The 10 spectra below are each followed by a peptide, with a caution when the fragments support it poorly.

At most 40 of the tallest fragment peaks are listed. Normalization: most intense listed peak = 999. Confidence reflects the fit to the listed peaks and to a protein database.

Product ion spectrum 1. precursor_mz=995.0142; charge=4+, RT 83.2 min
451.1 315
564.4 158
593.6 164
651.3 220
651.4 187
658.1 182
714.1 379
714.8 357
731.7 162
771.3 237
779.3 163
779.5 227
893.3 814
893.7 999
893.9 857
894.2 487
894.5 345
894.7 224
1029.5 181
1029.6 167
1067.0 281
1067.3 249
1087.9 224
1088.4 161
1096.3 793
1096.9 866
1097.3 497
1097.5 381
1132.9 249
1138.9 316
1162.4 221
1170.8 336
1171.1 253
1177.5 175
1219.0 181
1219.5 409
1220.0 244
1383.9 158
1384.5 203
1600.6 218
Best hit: [+304.2071]-EQQN[+0.9840]AFYEILNMPNLNEEQRNGFIQSLK[+304.2071] (very weak, 35%); alternatively [+304.2071]-EQ[+0.9840]QNAFYEILNMPNLNEEQRNGFIQSLK[+304.2071] (very weak, 15%); alternatively [+304.2071]-EQQ[+0.9840]NAFYEILNMPNLNEEQRNGFIQSLK[+304.2071] (very weak, 15%); alternatively [+304.2071]-EQQNAFYEILN[+0.9840]MPNLNEEQRNGFIQSLK[+304.2071] (very weak, 5%)
Identified fragments under the best match:
- 451.1: y1
- 564.4: y2
- 651.3: y3
- 714.8: b9^2
- 771.3: b10^2
- 779.5: y4
- 893.9: b12^2
- 1096.3: y16^2
- 1096.9: y25^3 or y7
- 1177.5: b17^2
- 1219.0: y18^2
- 1384.5: b20^2

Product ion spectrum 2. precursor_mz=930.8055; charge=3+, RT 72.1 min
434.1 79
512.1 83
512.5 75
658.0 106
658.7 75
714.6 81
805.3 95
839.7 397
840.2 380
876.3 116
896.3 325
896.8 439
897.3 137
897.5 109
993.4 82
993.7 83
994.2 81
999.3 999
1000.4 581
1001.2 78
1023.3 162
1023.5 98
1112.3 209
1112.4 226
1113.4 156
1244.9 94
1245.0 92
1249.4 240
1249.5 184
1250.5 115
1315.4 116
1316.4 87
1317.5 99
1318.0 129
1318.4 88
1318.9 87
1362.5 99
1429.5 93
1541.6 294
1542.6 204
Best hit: [+304.2071]-EQQN[+0.9840]AFYEILHLPNLNEEQR (moderate, 65%); alternatively [+304.2071]-EQQ[+0.9840]NAFYEILHLPNLNEEQR (very weak, 20%); alternatively [+304.2071]-EQ[+0.9840]QNAFYEILHLPNLNEEQR (very weak, 15%)
Taxon: Staphylococcus aureus
Identified fragments under the best match:
- 434.1: b1
- 512.1: b6^2
- 658.7: b8^2
- 805.3: b4
- 839.7: b11^2
- 876.3: b5
- 896.8: b12^2
- 993.7: y16^2
- 999.3: y8
- 1000.4: y8 13C
- 1023.3: b6
- 1112.4: y9
- 1113.4: y9 13C
- 1244.9: b18^2
- 1249.4: y10
- 1315.4: b8
- 1316.4: b8 13C
- 1362.5: y11
- 1541.6: b10
- 1542.6: b10 13C

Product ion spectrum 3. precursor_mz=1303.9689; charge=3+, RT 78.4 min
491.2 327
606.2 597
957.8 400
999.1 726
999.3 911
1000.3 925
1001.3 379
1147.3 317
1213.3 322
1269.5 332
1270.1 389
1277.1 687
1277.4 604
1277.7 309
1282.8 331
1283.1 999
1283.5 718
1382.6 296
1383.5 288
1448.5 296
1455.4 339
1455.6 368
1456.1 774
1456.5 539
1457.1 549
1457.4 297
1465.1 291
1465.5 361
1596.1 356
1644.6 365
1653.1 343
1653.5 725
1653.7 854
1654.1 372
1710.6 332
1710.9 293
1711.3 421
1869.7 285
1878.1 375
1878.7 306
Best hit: no reliable match

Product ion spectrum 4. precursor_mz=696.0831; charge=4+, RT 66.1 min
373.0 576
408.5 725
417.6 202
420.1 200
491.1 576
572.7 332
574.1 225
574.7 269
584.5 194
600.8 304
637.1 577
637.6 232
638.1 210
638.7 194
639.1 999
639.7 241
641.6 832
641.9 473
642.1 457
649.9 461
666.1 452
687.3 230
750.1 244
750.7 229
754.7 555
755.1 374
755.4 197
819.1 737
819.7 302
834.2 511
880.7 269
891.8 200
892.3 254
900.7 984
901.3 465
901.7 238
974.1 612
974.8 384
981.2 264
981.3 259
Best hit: [+304.2071]-DQQSAFYEILNM[+15.9949]PNLNEEQR and a sodium ion in place of a proton (+21.982 Da), position not fixed by the fragments (weak, 40%)
Identified fragments:
- 417.6: b5^2
- 420.1: b1
- 584.5: y9^2
- 641.6: y10^2
- 750.1: b10^2
- 754.7: y12^2
- 819.1: y13^2
- 834.2: b5
- 880.7: b12^2
- 891.8: y14-18^2
- 900.7: y14^2
- 974.1: y15^2
- 981.2: b6

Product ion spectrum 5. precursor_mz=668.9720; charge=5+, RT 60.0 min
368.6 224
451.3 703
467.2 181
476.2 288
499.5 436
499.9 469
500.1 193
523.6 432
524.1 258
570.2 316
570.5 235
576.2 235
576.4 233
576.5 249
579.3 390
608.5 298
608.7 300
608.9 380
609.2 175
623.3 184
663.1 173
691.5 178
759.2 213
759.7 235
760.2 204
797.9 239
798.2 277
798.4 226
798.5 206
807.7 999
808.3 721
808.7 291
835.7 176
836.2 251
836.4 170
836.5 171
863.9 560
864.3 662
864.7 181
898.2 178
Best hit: [+304.2071]-NGFIQSLK[+304.2071]DDPS[-18.0106]QSANVLGEAQK[+304.2071] (very weak, 15%); alternatively [+304.2071]-NGFIQSLK[+304.2071]DDPSQS[-18.0106]ANVLGEAQK[+304.2071] (very weak, 15%)
Identified fragments under the best match:
- 451.3: y1
- 476.2: b2
- 579.3: y2
- 623.3: b3
- 759.7: y16^3 or y12^2
- 807.7: y13^2
- 836.4: y5
- 863.9: b10^2
- 864.3: b5

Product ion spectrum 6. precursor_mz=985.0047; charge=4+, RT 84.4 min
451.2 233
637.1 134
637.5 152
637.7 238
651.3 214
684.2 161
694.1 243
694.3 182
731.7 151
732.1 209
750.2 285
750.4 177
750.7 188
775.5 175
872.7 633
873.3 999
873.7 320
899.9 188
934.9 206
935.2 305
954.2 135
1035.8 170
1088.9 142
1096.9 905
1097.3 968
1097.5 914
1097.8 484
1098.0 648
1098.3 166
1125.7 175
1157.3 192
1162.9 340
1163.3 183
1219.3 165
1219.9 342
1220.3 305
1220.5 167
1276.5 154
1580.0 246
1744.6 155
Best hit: [+304.2071]-DQQSAFYEILNMPNLNEEQRN[+0.9840]GFIQ[+0.9840]SLK[+304.2071] (very weak, 25%); alternatively [+304.2071]-DQQSAFYEILNMPNLN[+0.9840]EEQRN[+0.9840]GFIQSLK[+304.2071] (very weak, 10%); alternatively [+304.2071]-DQQSAFYEILNMPNLN[+0.9840]EEQRNGFIQ[+0.9840]SLK[+304.2071] (very weak, 10%); alternatively [+304.2071]-DQQSAFYEILNMPN[+0.9840]LNEEQRN[+0.9840]GFIQSLK[+304.2071] (very weak, 5%)
Identified fragments under the best match:
- 451.2: y1
- 637.5: b8^2
- 651.3: y3
- 732.1: y16^3
- 750.4: b10^2
- 775.5: y17^3
- 935.2: y13^2
- 1097.3: y16^2
- 1097.5: y7
- 1162.9: y17^2
- 1219.9: y18^2
- 1744.6: b12

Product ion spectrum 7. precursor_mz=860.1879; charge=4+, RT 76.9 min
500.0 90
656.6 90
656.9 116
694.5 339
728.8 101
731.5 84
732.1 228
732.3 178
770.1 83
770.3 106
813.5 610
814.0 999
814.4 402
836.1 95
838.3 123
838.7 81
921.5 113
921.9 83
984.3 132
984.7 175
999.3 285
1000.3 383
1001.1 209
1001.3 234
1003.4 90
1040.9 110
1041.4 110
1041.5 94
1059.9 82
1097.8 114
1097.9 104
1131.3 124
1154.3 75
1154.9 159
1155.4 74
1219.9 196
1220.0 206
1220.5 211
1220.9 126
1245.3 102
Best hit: [+304.2071]-FNK[+304.2071]DQQSAFYEILNMPN[+0.9840]LNEEQR (very weak, 30%); alternatively [+304.2071]-FNK[+304.2071]DQQSAFYEILNMPNLN[+0.9840]EEQR (very weak, 15%); alternatively [+304.2071]-FNK[+304.2071]DQQSAFYEILN[+0.9840]MPNLNEEQR (very weak, 10%); alternatively [+304.2071]-FNK[+304.2071]DQQSAFYEILNMPNLNEEQ[+0.9840]R (very weak, 10%)
Identified fragments under the best match:
- 500.0: b3^2
- 770.3: y6-18
- 838.3: b9^2
- 984.3: b11^2
- 1000.3: y8
- 1040.9: b12^2
- 1131.3: y9
- 1220.0: b15^2
- 1220.5: y20^2

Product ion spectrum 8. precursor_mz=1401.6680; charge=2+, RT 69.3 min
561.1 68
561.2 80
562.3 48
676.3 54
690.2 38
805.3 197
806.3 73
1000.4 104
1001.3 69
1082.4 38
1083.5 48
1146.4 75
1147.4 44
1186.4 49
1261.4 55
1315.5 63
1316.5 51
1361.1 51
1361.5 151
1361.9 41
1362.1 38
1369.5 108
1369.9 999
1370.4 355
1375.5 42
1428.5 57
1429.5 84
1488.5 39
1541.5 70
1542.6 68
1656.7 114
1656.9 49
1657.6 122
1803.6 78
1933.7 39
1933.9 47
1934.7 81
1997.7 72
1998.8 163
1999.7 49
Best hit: [+304.2071]-EQQN[+0.9840]AFYEILNM[+15.9949]PNLN[+0.9840]EEQR (weak, 55%); alternatively [+304.2071]-EQQN[+0.9840]AFYEILN[+0.9840]M[+15.9949]PNLNEEQR (very weak, 25%); alternatively [+304.2071]-EQQN[+0.9840]AFYEILNM[+15.9949]PNLNEEQ[+0.9840]R (very weak, 5%); alternatively [+304.2071]-EQQN[+0.9840]AFYEILNM[+15.9949]PN[+0.9840]LNEEQR (very weak, 5%)
Taxon: Staphylococcus aureus
Identified fragments under the best match:
- 561.2: y4
- 676.3: y5
- 690.2: b3
- 805.3: b4
- 806.3: b4 13C
- 1000.4: y8
- 1001.3: y8 13C
- 1186.4: b7
- 1261.4: y10
- 1315.5: b8
- 1316.5: b8 13C
- 1428.5: b9
- 1541.5: b10
- 1542.6: b10 13C
- 1997.7: y16

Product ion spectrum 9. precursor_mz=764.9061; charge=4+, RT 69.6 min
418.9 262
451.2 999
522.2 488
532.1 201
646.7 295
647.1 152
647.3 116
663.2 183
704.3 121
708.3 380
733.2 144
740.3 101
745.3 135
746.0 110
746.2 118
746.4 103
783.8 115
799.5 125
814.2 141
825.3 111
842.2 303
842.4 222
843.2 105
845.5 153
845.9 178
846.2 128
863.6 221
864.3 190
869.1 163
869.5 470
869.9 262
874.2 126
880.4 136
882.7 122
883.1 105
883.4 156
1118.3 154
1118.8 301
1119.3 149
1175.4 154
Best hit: [+304.2071]-NGFIQSLK[+100.0160]DDPSQSTNVLGEAK[+304.2071] (very weak, 35%)
Identified fragments:
- 451.2: y1
- 522.2: y2
- 646.7: b8^2
- 704.3: b9^2
- 708.3: y4
- 825.3: y13^2
- 864.3: b5
- 883.4: y14^2
- 1118.8: b17^2

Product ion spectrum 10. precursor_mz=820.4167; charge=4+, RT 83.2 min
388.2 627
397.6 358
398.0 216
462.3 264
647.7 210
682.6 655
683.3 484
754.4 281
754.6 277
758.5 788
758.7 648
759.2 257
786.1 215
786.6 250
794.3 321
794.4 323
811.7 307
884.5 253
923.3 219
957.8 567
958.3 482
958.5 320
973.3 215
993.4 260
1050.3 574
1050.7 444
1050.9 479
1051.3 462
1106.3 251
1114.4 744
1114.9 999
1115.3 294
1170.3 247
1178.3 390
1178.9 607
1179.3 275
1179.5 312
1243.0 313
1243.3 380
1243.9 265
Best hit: [+304.2071]-FNK[+100.0160]EQQNAFYEILHLPNLNEEQR (weak, 40%)
Identified fragments:
- 397.6: b3^2
- 462.3: b4^2
- 647.7: b7^2
- 786.1: y19^3
- 794.4: b3
- 884.5: y14^2
- 923.3: b4
- 957.8: y15^2
- 993.4: y16^2
- 1050.3: y17^2
- 1114.9: y18^2
- 1178.9: y19^2
- 1243.3: y20^2

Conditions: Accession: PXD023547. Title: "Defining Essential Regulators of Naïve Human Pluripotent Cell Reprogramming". The analysed material came from Homo sapiens. Dual cross-linking (DSG, formaldehyde), feeder depletion, nuclear chromatin sonication, anti-PCGF3+5 immunoprecipitation, on-bead trypsin digestion, TMT 16-plex labelling (qPLEX-RIME), Orbitrap Fusion Lumos LC-MS/MS; processed in Proteome Discoverer. Sample conditions: material: pluripotent stem cell chromatin; extract: anti-PCGF3+5 chromatin immunoprecipitation (RIME). Enzyme used for proteolysis: trypsin. MS/MS on Orbitrap Fusion Lumos, fragmentation by CID. Fragments were measured at unit resolution, so match them within 0.5 m/z.